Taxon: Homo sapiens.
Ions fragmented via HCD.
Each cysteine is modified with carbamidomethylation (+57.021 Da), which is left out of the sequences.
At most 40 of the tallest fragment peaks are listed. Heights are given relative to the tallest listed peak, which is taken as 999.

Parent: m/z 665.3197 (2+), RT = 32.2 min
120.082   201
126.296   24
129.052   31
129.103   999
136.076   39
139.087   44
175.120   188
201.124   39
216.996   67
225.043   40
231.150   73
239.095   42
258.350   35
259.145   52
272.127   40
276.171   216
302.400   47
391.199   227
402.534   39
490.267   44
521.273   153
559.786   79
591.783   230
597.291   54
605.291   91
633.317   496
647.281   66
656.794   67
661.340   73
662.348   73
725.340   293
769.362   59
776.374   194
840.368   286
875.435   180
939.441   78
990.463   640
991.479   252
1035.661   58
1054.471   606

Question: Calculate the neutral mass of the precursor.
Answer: The m/z less the proton mass (1.00728), all multiplied by 2, is 1328.625 Da.

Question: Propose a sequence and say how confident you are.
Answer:
  FKDVDQM(+15.99)FQR	99%

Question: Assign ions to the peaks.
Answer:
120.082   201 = imm(F)
126.296   24 = unknown
129.052   31 = unknown
129.103   999 = unknown
136.076   39 = unknown
139.087   44 = unknown
175.120   188 = y(1)
201.124   39 = unknown
216.996   67 = unknown
225.043   40 = unknown
231.150   73 = unknown
239.095   42 = unknown
258.350   35 = unknown
259.145   52 = b(2)-NH3
272.127   40 = unknown
276.171   216 = b(2)
302.400   47 = unknown
391.199   227 = b(3)
402.534   39 = unknown
490.267   44 = b(4)
521.273   153 = unknown
559.786   79 = y(9)-CH4SO²⁺
591.783   230 = y(9)²⁺
597.291   54 = y(4)
605.291   91 = b(5)
633.317   496 = p-CH4SO²⁺
647.281   66 = unknown
656.794   67 = unknown
661.340   73 = y(5)-CH4SO
662.348   73 = unknown
725.340   293 = y(5)
769.362   59 = unknown
776.374   194 = y(6)-CH4SO
840.368   286 = y(6)
875.435   180 = y(7)-CH4SO
939.441   78 = y(7)
990.463   640 = y(8)-CH4SO
991.479   252 = unknown
1035.661   58 = unknown
1054.471   606 = y(8)

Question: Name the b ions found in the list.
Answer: b2, b3, b4 and b5.